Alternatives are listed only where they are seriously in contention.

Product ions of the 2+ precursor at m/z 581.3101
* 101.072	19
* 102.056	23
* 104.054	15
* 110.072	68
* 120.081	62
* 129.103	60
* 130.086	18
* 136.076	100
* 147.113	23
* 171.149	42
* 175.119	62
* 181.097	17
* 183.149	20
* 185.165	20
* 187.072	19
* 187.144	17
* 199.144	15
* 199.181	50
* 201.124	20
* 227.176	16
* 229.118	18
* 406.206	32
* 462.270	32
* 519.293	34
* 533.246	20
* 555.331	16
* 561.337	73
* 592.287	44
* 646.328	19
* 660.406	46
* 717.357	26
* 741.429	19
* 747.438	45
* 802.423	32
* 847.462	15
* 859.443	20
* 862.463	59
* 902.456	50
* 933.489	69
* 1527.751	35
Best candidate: EGIDSVVSVTR, 99%
Modifications: none; Calculated mass: 1160.6037 Da; Bond coverage: 7 of 10; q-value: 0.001; From protein: Uncharacterized protein (Tb11.01.7620, Q381I8); Order taken from the database: E1-G2, S8-T10
Annotated peaks: 102.056: a1; 175.119: y1; 187.072: b2; 462.270: y4; 561.337: y5; 660.406: y6; 747.438: y7; 862.463: y8

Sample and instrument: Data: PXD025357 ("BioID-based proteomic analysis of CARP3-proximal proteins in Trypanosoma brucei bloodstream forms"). The sample material stems from Trypanosoma brucei. Recorded for this sample: material: cells; time: bloodstream form. The proteins were cleaved with trypsin. Spectra were acquired on Q Exactive. The peak lists were processed by MaxQuant, which moves fragments of known charge to their 1+ m/z.